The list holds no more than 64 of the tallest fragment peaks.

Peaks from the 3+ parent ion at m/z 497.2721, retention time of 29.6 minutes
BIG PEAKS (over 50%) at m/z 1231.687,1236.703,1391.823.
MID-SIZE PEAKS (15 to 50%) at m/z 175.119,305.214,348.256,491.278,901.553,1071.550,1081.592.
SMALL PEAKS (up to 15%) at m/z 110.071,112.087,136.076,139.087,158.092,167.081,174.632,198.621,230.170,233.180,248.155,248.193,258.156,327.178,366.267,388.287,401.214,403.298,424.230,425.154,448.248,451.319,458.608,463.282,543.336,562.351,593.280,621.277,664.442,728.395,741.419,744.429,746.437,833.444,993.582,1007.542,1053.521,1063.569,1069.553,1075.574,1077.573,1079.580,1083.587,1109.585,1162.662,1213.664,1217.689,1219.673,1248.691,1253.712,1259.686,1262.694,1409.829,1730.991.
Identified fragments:
- y1 +R, 175.119
- y3 +GK(tmtpro), 664.442
- b2 +(tmtpro)-GE, 491.278
- y1-NH3, 158.092
- y6-H3PO4, 901.553
- b5-H3PO4, 728.395
- b7-H3PO4, 1217.689
- a2, 463.282
- immonium R-NH3, 112.087
- whole tag, 305.214
Best match: (tmtpro)-GEPAS(ph)GK(tmtpro)R
Estimated probability: 90%
Could also be: nothing close
Elemental formula: C48[13C]14H107N14[15N]4O21P | Explained intensity: 14% | Backbone bonds with an ion: 3 of 7 | Measured neutral mass: 1488.794 Da

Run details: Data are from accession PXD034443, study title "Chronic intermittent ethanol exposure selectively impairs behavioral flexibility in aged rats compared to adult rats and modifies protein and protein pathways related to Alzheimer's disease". organism=Rattus norvegicus. Recorded for this sample: material: hippocampus; time: aged (70 weeks old at start); extract: phosphopeptide enrichment; tmt mix: ethanol gavage and water gavage rats; fraction: 5. The digesting enzyme was trypsin. For these measurements the instrument was Q Exactive HF.